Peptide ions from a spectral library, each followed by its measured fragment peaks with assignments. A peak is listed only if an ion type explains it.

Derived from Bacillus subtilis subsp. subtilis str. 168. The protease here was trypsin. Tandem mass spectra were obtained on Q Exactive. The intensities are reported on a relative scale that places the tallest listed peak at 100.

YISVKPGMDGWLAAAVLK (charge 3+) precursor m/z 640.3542
104.053; 1 imm M
129.102; 90 y1-H2O
130.087; 8 y1-NH3
136.076; 100 imm Y
143.118; 3 int(AV-CO)
147.113; 14 y1
155.081; 2 int(PG)
157.133; 2 int(LA-CO)
159.092; 20 imm W
159.113; 5 int(SV-CO)
171.112; 2 int(AV)
173.129; 3 int(IS-CO)
183.113; 2 int(IS-H2O)
185.128; 2 int(LA)
187.108; 2 int(SV)
201.123; 4 int(IS)
214.119; 4 int(AAA)
216.114; 1 int(GW-CO)
228.170; 3 int(VK)
242.150; 3 int(AAV)
242.186; 2 y2-H2O
244.108; 1 int(GW)
249.160; 73 a2
260.197; 13 y2
277.155; 10 b2
313.188; 4 int(AAAV)
315.203; 1 int(SVK)
327.202; 2 int(LAAA)
346.176; 3 b3-H2O
355.235; 2 int(AAVL)
359.266; 2 y3
364.189; 2 b3
401.148; 5 int(PGMD)
430.300; 2 y4
445.246; 1 b4-H2O
458.167; 1 int(PGMDG)
501.341; 6 y5
572.377; 14 y6
685.458; 11 y7
1048.516; 3 b10
1234.593; 1 b11
1328.705; 35 y13
1456.799; 8 y14
1642.889; 8 y16
Assignment confidence: 99%

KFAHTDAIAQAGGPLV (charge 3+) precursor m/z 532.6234
101.071; 62 imm Q
110.072; 41 imm H
118.086; 100 y1
120.081; 41 imm F
186.087; 18 int(AGG)
212.103; 27 int(GGP)
231.170; 15 y2
268.165; 16 int(GPL)
271.139; 14 int(AQA)
328.223; 21 y3
442.733; 11 b8^2+
606.308; 6 b12^2+
771.375; 23 b7
884.458; 26 b8
955.492; 70 b9
1083.557; 62 b10
1154.603; 15 b11
1268.632; 29 b13
Assignment confidence: 99%

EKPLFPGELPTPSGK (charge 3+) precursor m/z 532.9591
102.055; 11 a1
120.081; 100 imm F
129.102; 43 y1-H2O
130.086; 11 y1-NH3
147.113; 17 y1
155.082; 18 int(PG)
171.113; 14 int(PT-CO)
181.097; 5 int(PT-H2O)
183.149; 10 int(PL-CO)
187.071; 3 int(GE)
199.108; 10 int(PT)
204.134; 9 y2
211.144; 21 int(PL)
240.134; 12 b2-H2O
258.144; 6 b2
284.124; 20 int(PGE)
291.165; 6 y3
293.663; 5 y6^2+
358.212; 7 int(PLF)
370.208; 8 y4-H2O
388.219; 69 y4
397.207; 5 int(PGEL)
431.190; 3 int(FPGE)
489.266; 10 y5
568.310; 11 y6-H2O
586.321; 50 y6
597.335; 8 b5-H2O
615.350; 6 b5
641.328; 3 int(PLFPGE)
699.400; 4 y7
751.417; 6 b7-H2O
880.445; 6 b8-H2O
885.467; 2 y9
898.463; 15 b8
982.508; 2 y10
Assignment confidence: 99%